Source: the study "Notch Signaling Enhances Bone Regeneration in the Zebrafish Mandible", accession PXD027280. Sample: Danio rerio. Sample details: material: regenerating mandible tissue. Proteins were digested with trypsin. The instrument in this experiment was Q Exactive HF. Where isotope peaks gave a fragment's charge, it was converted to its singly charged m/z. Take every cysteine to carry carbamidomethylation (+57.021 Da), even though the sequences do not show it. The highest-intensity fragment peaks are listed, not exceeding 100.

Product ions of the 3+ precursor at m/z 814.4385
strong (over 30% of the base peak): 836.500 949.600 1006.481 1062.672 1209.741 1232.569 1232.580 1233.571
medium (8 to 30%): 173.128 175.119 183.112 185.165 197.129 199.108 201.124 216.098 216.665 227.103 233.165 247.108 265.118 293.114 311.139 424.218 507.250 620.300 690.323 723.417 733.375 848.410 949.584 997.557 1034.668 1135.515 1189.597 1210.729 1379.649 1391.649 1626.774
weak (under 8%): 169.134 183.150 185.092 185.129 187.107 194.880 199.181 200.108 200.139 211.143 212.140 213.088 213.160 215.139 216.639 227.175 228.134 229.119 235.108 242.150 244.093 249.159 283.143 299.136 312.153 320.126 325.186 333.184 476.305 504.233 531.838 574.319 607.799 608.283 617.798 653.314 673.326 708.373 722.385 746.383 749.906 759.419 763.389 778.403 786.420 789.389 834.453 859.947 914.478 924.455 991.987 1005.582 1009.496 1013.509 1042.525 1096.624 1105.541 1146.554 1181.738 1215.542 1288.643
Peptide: IREPVQLLLFPEGTDLTENTR [99%]
Chemical formula: C108H177N29O35 | Calculated mass: 2440.2962 Da | Precursor mass error: -1.0 ppm | Backbone bonds with an ion: 11 of 20 | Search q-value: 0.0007 | Organism: Danio rerio | Neutral mass: 2440.294 Da
Peak annotations: [(169.134, "internal PV-CO"), (175.119, "y1"), (197.129, "internal PV"), (199.108, "internal EP-CO"), (199.181, "internal LL-CO"), (200.139, "internal VQ-CO"), (201.124, "internal DL-CO"), (215.139, "internal LT"), (216.098, "internal NT"), (227.103, "internal EP"), (227.175, "internal LL"), (228.134, "internal VQ"), (229.119, "internal DL"), (242.150, "internal QL"), (244.093, "internal EN"), (325.186, "internal PVQ"), (531.838, "b9²⁺"), (608.283, "y11-NH3²⁺"), (620.300, "y5"), (690.323, "y12²⁺"), (723.417, "b6"), (733.375, "y6"), (836.500, "b7"), (848.410, "y7"), (859.947, "y15²⁺"), (949.584, "b8"), (1006.481, "y9"), (1034.668, "a9"), (1062.672, "b9"), (1135.515, "y10"), (1181.738, "a10"), (1209.741, "b10"), (1215.542, "y11-NH3"), (1232.580, "y11"), (1379.649, "y12")]